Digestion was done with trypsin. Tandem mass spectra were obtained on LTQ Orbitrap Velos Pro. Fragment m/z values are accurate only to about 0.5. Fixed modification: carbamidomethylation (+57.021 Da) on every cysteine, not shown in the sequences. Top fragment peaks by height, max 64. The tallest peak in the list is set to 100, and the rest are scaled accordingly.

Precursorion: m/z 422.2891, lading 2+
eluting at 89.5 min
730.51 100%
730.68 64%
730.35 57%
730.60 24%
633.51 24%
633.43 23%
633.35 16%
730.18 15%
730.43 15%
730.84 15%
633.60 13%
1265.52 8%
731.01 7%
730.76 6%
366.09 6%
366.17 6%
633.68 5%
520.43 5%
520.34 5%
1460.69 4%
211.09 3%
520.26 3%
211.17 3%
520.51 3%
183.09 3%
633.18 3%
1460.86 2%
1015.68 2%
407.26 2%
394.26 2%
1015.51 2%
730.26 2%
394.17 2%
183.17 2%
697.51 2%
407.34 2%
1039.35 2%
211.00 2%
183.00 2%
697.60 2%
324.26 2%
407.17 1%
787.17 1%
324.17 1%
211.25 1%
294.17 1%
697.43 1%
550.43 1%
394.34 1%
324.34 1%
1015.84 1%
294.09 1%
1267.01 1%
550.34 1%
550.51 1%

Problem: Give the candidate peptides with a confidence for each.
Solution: LPILLFK
Probability: 0.99
Alternative assignments: none

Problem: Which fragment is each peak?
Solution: 183.09: a2, 211.09: b2, 294.17: y2, 366.09: y6(2+), 407.26: y3, 520.43: y4, 550.43: b5, 633.51: y5, 697.51: b6, 730.51: y6